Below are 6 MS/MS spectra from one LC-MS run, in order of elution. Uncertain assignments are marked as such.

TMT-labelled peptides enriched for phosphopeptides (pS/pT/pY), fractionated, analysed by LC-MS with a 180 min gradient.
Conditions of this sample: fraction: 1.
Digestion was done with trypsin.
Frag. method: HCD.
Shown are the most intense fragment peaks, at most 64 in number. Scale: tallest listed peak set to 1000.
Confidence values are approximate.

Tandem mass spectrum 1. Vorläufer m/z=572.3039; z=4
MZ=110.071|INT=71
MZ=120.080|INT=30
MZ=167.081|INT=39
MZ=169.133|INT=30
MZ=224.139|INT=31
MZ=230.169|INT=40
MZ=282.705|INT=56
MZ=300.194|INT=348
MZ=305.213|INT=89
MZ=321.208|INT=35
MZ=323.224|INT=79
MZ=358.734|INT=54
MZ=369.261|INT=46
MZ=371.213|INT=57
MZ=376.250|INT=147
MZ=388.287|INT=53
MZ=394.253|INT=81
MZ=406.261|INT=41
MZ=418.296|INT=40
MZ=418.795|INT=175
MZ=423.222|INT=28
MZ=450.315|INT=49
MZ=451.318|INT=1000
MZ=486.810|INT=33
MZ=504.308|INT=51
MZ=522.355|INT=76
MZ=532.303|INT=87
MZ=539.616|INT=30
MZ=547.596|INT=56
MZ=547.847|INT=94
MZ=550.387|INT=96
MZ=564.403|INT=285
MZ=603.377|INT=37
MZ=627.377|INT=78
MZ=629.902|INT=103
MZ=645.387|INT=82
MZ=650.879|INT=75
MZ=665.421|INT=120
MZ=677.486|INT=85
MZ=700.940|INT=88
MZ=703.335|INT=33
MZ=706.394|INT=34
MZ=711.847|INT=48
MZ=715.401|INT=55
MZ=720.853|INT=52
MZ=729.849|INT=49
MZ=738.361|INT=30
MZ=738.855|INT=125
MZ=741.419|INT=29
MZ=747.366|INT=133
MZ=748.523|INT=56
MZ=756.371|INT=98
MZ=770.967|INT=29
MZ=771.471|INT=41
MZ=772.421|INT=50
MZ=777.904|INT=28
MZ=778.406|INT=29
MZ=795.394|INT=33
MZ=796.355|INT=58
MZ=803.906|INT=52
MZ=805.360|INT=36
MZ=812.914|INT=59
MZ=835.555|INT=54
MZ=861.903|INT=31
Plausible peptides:
#1 (tmtpro)-ASS(ph)LNENVDHSALLK(tmtpro), tentative, 55%
#2 (tmtpro)-AS(ph)SLNENVDHSALLK(tmtpro), tentative, 40%
Peaks accounted for for the first candidate: 110.071 = immonium H, 282.705 = y(2)^2+, 305.213 = tag ion, 376.250 = b(1), 451.318 = y(1), 486.810 = y(6)^2+, 532.303 = b(3)-98, 564.403 = y(2), 645.387 = b(4)-98, 650.879 = y(9)^2+, 677.486 = y(3), 706.394 = y(10)-18^2+, 715.401 = y(10)^2+, 720.853 = b(11)-98^2+, 748.523 = y(4), 756.371 = b(12)-98^2+, 772.421 = y(11)^2+, 796.355 = b(12)-18^2+, 805.360 = b(12)^2+, 812.914 = b(13)-98^2+, 835.555 = y(5), 861.903 = b(13)^2+

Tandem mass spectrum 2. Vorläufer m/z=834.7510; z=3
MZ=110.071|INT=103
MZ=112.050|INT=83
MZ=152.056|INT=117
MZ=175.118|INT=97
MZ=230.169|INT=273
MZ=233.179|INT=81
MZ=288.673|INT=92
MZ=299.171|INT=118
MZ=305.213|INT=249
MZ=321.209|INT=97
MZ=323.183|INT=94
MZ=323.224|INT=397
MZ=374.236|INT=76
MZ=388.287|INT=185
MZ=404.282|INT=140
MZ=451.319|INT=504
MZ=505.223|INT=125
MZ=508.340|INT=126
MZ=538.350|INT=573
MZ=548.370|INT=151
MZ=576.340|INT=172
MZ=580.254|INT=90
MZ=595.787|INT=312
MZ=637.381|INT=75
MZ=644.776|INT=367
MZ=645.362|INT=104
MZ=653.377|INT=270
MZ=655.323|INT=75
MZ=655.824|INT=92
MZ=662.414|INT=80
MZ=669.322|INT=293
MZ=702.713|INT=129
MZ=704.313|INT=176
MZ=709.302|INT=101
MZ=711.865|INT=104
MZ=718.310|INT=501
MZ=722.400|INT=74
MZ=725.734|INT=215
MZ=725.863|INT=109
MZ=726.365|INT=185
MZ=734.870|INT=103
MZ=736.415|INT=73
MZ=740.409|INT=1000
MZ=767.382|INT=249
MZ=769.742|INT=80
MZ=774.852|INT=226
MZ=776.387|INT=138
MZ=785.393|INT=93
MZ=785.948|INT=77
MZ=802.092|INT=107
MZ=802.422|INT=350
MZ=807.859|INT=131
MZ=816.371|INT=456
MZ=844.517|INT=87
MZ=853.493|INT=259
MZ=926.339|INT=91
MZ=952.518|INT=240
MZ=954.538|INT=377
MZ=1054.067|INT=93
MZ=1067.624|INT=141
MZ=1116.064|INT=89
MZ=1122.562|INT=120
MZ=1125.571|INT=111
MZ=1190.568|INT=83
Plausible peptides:
#1 (tmtpro)-RDS(ph)QSSNEFLTISDSK(tmtpro), fair, 70%
#2 (tmtpro)-RDSQSS(ph)NEFLTISDSK(tmtpro), speculative, 15%
#3 (tmtpro)-RDSQS(ph)SNEFLTISDSK(tmtpro), speculative, 15%
Peaks accounted for for the first candidate: 288.673 = b(2)^2+, 305.213 = tag ion, 323.183 = b(3)-98^2+, 451.319 = y(1), 538.350 = y(2), 576.340 = b(2), 580.254 = b(7)^2+, 595.787 = b(8)-98^2+, 644.776 = b(8)^2+, 645.362 = b(3)-98, 653.377 = y(3), 669.322 = b(9)-98^2+, 709.302 = b(9)-18^2+, 718.310 = b(9)^2+, 722.400 = y(4)-18, 725.863 = b(10)-98^2+, 726.365 = b(10)-98^2+ isotope, 740.409 = y(4), 774.852 = b(10)^2+, 776.387 = b(11)-98^2+, 802.092 = prec-98^3+, 816.371 = b(11)-18^2+, 853.493 = y(5), 954.538 = y(6), 1067.624 = y(7), 1190.568 = b(8)-98

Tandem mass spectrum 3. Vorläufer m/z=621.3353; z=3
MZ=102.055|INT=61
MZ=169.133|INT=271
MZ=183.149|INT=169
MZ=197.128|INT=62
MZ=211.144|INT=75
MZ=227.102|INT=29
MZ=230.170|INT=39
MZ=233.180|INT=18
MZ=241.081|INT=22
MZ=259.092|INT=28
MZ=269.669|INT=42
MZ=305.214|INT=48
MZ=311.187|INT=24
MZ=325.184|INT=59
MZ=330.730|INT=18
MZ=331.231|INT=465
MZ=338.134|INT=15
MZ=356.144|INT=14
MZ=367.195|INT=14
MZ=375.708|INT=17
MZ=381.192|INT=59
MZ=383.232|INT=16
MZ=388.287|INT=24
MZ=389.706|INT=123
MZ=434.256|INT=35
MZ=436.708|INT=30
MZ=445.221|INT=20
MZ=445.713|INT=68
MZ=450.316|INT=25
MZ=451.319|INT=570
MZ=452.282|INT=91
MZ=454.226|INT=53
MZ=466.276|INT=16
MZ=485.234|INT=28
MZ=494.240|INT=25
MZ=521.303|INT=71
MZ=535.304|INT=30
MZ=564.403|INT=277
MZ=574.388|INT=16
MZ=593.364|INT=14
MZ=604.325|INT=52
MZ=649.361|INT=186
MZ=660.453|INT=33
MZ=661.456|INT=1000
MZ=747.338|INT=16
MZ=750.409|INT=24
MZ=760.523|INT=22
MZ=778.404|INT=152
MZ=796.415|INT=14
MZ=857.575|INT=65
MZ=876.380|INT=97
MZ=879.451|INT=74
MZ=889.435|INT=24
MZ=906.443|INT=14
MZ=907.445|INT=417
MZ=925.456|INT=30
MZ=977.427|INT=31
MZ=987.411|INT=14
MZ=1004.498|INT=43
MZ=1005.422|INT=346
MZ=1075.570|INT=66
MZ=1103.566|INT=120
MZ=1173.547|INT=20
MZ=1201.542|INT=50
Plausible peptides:
#1 (tmtpro)-FS(ph)QEEPVPLK(tmtpro), firm, 98%
Matched intensity: 81%
Peaks accounted for: 102.055 = immonium E, 169.133 = internal-PV-28, 183.149 = internal-PL-28, 197.128 = internal-PV, 211.144 = internal-PL, 227.102 = internal-EP, 241.081 = internal-EE-18, 259.092 = internal-EE, 305.214 = tag ion, 331.231 = y(3)^2+, 338.134 = internal-EEP-18, 356.144 = internal-EEP, 451.319 = y(1), 452.282 = b(1), 521.303 = b(2)-98, 564.403 = y(2), 649.361 = b(3)-98, 661.456 = y(3), 747.338 = b(3), 760.523 = y(4), 778.404 = b(4)-98, 857.575 = y(5), 876.380 = b(4), 907.445 = b(5)-98, 977.427 = a(5), 987.411 = b(5)-18, 1004.498 = b(6)-98, 1005.422 = b(5), 1103.566 = b(7)-98, 1173.547 = a(7), 1201.542 = b(7)

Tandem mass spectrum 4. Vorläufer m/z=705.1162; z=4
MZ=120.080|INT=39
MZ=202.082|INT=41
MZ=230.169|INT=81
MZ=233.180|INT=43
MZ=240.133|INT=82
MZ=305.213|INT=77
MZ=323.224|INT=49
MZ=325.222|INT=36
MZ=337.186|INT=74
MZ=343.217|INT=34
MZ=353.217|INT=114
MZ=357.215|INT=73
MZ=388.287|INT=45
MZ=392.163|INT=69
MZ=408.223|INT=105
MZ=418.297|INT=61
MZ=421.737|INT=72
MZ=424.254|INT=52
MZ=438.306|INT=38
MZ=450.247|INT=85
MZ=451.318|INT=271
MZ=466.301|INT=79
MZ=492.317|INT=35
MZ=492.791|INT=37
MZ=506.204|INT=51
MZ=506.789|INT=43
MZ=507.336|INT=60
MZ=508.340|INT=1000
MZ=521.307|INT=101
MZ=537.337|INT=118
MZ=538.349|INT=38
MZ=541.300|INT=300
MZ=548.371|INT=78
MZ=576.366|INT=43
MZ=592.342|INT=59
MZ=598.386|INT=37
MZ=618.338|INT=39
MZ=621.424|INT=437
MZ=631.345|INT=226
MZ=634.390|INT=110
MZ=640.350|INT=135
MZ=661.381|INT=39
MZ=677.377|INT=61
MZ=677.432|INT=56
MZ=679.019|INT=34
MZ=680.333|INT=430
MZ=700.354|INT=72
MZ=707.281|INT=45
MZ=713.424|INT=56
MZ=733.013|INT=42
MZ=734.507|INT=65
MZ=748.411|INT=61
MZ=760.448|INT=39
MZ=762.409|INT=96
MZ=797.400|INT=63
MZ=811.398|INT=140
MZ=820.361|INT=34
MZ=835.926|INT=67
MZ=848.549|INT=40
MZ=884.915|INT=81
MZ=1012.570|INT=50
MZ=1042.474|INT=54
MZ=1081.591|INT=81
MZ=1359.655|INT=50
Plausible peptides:
#1 (tmtpro)-LGTHEGLS(ph)PTPFM(ox)NSNLIGK(tmtpro), firm, 99%
Matched intensity: 65%
Peaks accounted for: 120.080 = immonium F, 202.082 = internal-NS, 305.213 = tag ion, 357.215 = b(4)^2+, 392.163 = internal-PFM(ox), 418.297 = b(1), 421.737 = b(5)^2+, 450.247 = b(6)^2+, 451.318 = y(1), 506.204 = internal-PFM(ox)N, 506.789 = b(7)^2+, 508.340 = y(2), 541.300 = b(8)-98^2+, 548.371 = a(3), 576.366 = b(3), 621.424 = y(3), 640.350 = b(10)-98^2+, 680.333 = b(10)-18^2+, 707.281 = internal-PFM(ox)NSN, 713.424 = b(4), 734.507 = y(4), 762.409 = b(12)-98^2+, 811.398 = b(12)^2+, 835.926 = b(13)-98^2+, 848.549 = y(5), 884.915 = b(13)^2+, 1012.570 = b(7), 1042.474 = b(16)^2+, 1081.591 = b(8)-98, 1359.655 = b(10)-18

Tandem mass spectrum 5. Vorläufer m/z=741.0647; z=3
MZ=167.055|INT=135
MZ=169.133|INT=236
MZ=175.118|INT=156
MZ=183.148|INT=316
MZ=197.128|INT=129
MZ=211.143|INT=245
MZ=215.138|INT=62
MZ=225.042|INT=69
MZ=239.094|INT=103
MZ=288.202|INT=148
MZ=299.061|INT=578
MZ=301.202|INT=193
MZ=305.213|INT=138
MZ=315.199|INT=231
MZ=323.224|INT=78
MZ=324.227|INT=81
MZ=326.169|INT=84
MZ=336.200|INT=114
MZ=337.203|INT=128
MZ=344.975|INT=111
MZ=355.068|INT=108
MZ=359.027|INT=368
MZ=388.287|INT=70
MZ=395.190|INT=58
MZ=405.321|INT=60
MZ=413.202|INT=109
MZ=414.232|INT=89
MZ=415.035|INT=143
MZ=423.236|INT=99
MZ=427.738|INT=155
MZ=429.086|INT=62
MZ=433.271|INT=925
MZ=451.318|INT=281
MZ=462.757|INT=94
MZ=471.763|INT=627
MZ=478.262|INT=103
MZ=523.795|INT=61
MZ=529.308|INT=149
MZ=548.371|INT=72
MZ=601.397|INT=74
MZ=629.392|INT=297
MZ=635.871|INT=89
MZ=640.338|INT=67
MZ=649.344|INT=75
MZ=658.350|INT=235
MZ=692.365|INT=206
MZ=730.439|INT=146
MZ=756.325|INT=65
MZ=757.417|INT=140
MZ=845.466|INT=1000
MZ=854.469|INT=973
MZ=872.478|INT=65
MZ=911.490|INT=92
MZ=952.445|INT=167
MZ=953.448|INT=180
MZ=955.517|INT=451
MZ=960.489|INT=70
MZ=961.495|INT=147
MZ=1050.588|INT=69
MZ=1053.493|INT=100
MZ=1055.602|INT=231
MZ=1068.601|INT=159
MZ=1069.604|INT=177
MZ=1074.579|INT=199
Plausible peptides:
#1 (tmtpro)-QPVTDPLLTPVETAS(ph)IR, good, 85%
#2 (tmtpro)-QPVTDPLLTPVET(ph)ASIR, speculative, 15%
Matched intensity: 60%
Peaks accounted for for the first candidate: 169.133 = internal-PV-28, 175.118 = y(1), 183.148 = internal-PL-28, 197.128 = internal-PV, 211.143 = internal-PL, 215.138 = internal-LT, 288.202 = y(2), 305.213 = tag ion, 324.227 = internal-PLL, 326.169 = internal-DPL, 413.202 = internal-PVTD, 427.738 = y(8)-98^2+, 433.271 = b(1), 478.262 = y(9)-98^2+, 529.308 = y(5)-98, 601.397 = a(3), 629.392 = b(3), 640.338 = y(11)^2+, 658.350 = y(6)-98, 730.439 = b(4), 756.325 = y(6), 757.417 = y(7)-98, 845.466 = b(5), 854.469 = y(8)-98, 952.445 = y(8), 953.448 = y(8) isotope, 955.517 = y(9)-98, 1053.493 = y(9), 1055.602 = b(7), 1068.601 = y(10)-98, 1069.604 = y(10)-98 isotope

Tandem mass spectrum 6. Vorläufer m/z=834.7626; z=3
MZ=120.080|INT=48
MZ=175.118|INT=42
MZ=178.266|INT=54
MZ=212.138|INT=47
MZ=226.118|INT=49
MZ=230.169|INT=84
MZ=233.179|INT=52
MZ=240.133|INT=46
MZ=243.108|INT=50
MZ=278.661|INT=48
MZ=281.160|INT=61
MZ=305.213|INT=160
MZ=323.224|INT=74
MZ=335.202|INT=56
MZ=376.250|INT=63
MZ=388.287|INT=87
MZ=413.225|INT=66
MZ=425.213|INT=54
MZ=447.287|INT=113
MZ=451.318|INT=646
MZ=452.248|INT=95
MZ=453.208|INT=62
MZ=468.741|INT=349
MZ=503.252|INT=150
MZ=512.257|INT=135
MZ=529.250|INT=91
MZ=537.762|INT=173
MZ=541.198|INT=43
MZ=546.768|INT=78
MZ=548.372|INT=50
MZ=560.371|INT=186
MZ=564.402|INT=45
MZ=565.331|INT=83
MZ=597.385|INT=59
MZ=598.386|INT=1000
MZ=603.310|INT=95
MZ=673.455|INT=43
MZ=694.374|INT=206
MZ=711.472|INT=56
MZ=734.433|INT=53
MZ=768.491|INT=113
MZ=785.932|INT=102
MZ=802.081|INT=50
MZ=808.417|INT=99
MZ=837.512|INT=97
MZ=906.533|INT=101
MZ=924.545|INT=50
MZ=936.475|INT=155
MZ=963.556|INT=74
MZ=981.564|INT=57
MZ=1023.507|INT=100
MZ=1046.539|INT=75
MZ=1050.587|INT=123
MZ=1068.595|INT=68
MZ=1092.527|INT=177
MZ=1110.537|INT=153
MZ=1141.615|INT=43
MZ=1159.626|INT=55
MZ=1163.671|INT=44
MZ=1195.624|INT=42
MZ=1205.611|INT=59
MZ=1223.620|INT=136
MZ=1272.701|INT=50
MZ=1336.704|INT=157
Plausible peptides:
#1 (tmtpro)-M(ox)LENQSSLLSGSS(ph)GIFK(tmtpro), fair, 80%
#2 (tmtpro)-M(ox)LENQSSLLSGS(ph)SGIFK(tmtpro), speculative, 15%
Peaks accounted for for the first candidate: 120.080 = immonium F, 243.108 = internal-NQ, 305.213 = tag ion, 451.318 = y(1), 452.248 = b(1), 503.252 = y(6)-17^2+, 565.331 = b(2), 598.386 = y(2), 694.374 = b(3), 711.472 = y(3), 768.491 = y(4), 808.417 = b(4), 837.512 = y(5)-98, 924.545 = y(6)-98, 936.475 = b(5), 981.564 = y(7)-98, 1023.507 = b(6), 1046.539 = b(7)-64, 1068.595 = y(8)-98, 1092.527 = b(7)-18, 1110.537 = b(7), 1159.626 = b(8)-64, 1195.624 = a(8), 1205.611 = b(8)-18, 1223.620 = b(8), 1272.701 = b(9)-64, 1336.704 = b(9)